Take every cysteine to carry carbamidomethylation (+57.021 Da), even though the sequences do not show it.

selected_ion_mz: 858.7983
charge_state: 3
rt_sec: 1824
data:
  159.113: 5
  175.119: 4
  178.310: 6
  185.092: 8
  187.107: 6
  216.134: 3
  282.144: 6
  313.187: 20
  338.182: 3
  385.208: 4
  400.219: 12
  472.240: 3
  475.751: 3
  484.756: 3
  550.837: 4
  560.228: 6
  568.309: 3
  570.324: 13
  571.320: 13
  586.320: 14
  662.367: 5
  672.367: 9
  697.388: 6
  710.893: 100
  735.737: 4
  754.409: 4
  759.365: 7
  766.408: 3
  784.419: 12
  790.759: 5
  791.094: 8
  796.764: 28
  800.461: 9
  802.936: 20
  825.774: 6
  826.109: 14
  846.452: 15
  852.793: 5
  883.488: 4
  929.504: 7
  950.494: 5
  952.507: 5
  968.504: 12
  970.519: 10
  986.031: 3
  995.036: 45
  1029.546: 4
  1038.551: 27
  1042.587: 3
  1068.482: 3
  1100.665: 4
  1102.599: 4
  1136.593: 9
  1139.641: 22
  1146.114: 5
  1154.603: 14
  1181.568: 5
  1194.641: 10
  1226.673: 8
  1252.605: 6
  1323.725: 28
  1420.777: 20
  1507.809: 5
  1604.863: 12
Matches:
- VSPSKSPSLSPSPPSPLEKTPLGER, probability 99%
Theoretical neutral mass: 2573.3701 Da | Matched intensity: 84% | From protein: Microtubule-associated protein 1B (MAP1B, P46821) | Position in protein: 1251-1275 | Organism: Homo sapiens | Measured neutral mass: 2573.373 Da | Residues the ladder does not order: P7-L9, P21-E24
Fragment ions: 175.12 (y1+ +R), 571.32 (y5+), 672.37 (y6+ +T), 800.46 (y7+ +K), 929.50 (y8+ +E), 1042.59 (y9+ +L), 1139.64 (y10+ +P), 570.32 (y10++), 1226.67 (y11+ +S), 1323.73 (y12+ +P), 662.37 (y12++), 1420.78 (y13+ +P), 710.89 (y13++), 1507.81 (y14+ +S), 754.41 (y14++), 1604.86 (y15+ +P), 802.94 (y15++), 846.45 (y16++ +S), 995.04 (y19++ +PSL), 1038.55 (y20++ +S), 1102.60 (y21++ +K), 1146.11 (y22++ +S), 1194.64 (y23++ +P), 796.76 (y23+++), 825.77 (y24+++ +S), 187.11 (b2+ +VS), 586.32 (b6+), 883.49 (b9+ +PSL), 970.52 (b10+ +S), 1154.60 (b12+ +PS), 986.03 (y19-H2O++), 1029.55 (y20-H2O++), 568.31 (b6-H2O+), 952.51 (b10-H2O+), 1136.59 (b12-H2O+), 159.11 (a2+), 852.79 (prec-H2O+++), 185.09 (internal SP), 216.13 (internal SK), 282.14 (internal PSP), 313.19 (internal PSK), 385.21 (internal SPSL), 400.22 (internal SPSK), 826.11 (y24+++ isotope)

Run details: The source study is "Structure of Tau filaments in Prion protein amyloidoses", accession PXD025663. The sample was taken from Homo sapiens. Sarkosyl-insoluble Tau from frontal cortex grey matter; urea denaturation, TCEP/chloroacetamide, trypsin/Lys-C digestion, Sep-Pak cleanup; 90 min nanoLC on 25 cm EasySpray C18, Orbitrap Fusion Lumos DDA with CID or EThcD/HCD decision tree. Recorded for this sample: material: frontal cortex; clinical group: Alzheimer disease; extract: sarkosyl-insoluble Tau fraction. Proteins were cut into peptides with trypsin. Instrument: Orbitrap Fusion Lumos, HCD.